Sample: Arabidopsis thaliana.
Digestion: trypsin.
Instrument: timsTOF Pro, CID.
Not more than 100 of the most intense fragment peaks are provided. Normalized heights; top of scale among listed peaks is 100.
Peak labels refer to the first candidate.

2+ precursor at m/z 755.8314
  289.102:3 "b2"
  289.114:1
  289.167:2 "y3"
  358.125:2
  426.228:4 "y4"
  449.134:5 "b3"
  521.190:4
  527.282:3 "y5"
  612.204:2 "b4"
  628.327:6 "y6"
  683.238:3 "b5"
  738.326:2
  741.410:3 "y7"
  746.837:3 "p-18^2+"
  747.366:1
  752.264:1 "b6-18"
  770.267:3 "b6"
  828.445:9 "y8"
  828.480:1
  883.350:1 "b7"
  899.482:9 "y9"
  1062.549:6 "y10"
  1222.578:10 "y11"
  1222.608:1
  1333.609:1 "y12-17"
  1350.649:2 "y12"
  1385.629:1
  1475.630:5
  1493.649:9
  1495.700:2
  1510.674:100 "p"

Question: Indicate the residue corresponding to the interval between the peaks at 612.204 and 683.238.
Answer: Measured gap 71.034 versus residue mass 71.037: a match to alanine (A).

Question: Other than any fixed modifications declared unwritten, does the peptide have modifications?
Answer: Yes. Mods: carbamidomethylation on C1 and carbamidomethylation on C3.

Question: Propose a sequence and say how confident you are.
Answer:
  C(+57.02)QC(+57.02)YASLTTHGGR (0.99)